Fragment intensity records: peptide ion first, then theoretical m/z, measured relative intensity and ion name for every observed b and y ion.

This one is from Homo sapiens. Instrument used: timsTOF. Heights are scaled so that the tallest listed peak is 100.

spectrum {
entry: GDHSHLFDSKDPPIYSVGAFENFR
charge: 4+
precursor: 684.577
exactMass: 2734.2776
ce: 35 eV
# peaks
397.147 : 60% = b4
420.704 : 74% = y7++
436.230 : 48% = y3
534.206 : 27% = b5
565.273 : 57% = y4
647.290 : 46% = b6
668.799 : 15% = b12++
712.341 : 78% = y5
717.326 : 19% = b13++
773.868 : 58% = b14++
783.378 : 51% = y6
794.358 : 44% = b7
840.400 : 100% = y7
855.400 : 56% = b15++
909.385 : 28% = b8
939.468 : 45% = y8
976.961 : 43% = b18++
1026.500 : 65% = y9
1189.564 : 21% = y10
1239.539 : 34% = b11
}

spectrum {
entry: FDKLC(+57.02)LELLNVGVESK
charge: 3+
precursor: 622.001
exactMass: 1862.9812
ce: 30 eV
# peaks
389.202 : 62% = b6++
453.723 : 45% = b7++
462.256 : 64% = y4
504.282 : 15% = b4
510.265 : 11% = b8++
519.277 : 38% = y5
618.346 : 43% = y6
623.829 : 58% = b10++
664.312 : 26% = b5
732.389 : 36% = y7
777.396 : 30% = b6
845.473 : 100% = y8
906.439 : 66% = b7
1019.523 : 14% = b8
1132.607 : 18% = b9
}

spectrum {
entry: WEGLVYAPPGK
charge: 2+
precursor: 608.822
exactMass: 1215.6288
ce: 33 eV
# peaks
204.134 : 12% = y2
301.187 : 18% = y3
316.129 : 14% = b2
373.151 : 13% = b3
398.240 : 100% = y4
469.277 : 51% = y5
486.235 : 20% = b4
585.303 : 28% = b5
632.340 : 28% = y6
731.409 : 27% = y7
748.366 : 10% = b6
819.404 : 6% = b7
844.493 : 50% = y8
901.514 : 19% = y9
916.456 : 7% = b8
1030.557 : 7% = y10
}

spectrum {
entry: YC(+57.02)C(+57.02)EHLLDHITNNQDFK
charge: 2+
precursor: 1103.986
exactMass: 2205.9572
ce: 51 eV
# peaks
294.181 : 95% = y2
537.267 : 78% = y4
651.310 : 61% = y5
750.233 : 89% = b5
863.317 : 27% = b6
866.400 : 100% = y7
1091.428 : 36% = b8
1228.487 : 89% = b9
1231.570 : 42% = y10
1556.662 : 46% = b12
}

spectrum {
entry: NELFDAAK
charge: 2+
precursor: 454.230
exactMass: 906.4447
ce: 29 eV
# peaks
289.187 : 55% = y3
404.214 : 39% = y4
504.245 : 23% = b4
551.282 : 100% = y5
664.366 : 64% = y6
690.309 : 36% = b6
793.409 : 41% = y7
}

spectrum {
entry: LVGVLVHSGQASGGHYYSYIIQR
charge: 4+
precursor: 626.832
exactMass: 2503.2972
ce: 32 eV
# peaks
270.181 : 70% = b3
369.250 : 36% = b4
416.262 : 89% = y3
621.817 : 74% = y9++
692.409 : 29% = y5
722.354 : 47% = y12++
757.873 : 65% = y13++
779.441 : 95% = y6
850.413 : 94% = y15++
863.439 : 37% = b17++
893.929 : 34% = y16++
942.504 : 32% = y7
962.458 : 100% = y17++
1011.993 : 92% = y18++
1105.568 : 46% = y8
1118.069 : 26% = y20++
}

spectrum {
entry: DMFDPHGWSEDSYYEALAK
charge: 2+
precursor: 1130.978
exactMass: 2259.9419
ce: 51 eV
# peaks
402.271 : 60% = y4
509.170 : 77% = b4
743.282 : 36% = b6
800.303 : 10% = b7
857.440 : 100% = y7
986.383 : 30% = b8
1073.415 : 38% = b9
1202.457 : 28% = b10
1275.574 : 24% = y11
}

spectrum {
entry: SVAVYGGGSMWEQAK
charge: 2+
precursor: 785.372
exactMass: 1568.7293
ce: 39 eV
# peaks
187.108 : 87% = b2
258.145 : 29% = b3
346.208 : 18% = y3
357.213 : 100% = b4
475.251 : 73% = y4
520.277 : 39% = b5
577.298 : 44% = b6
661.330 : 17% = y5
778.373 : 18% = b9
792.371 : 55% = y6
879.403 : 33% = y7
936.424 : 49% = y8
993.446 : 48% = y9
1050.467 : 37% = y10
1213.531 : 35% = y11
1312.599 : 14% = y12
1352.594 : 26% = b13
1383.636 : 32% = y13
}

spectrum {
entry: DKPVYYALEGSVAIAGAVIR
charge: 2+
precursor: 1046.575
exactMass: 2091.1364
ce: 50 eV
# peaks
440.250 : 100% = b4
458.309 : 70% = y4
515.330 : 48% = y5
586.367 : 11% = y6
770.488 : 85% = y8
837.414 : 11% = b7
950.498 : 37% = b8
1013.610 : 31% = y11
1142.653 : 24% = y12
}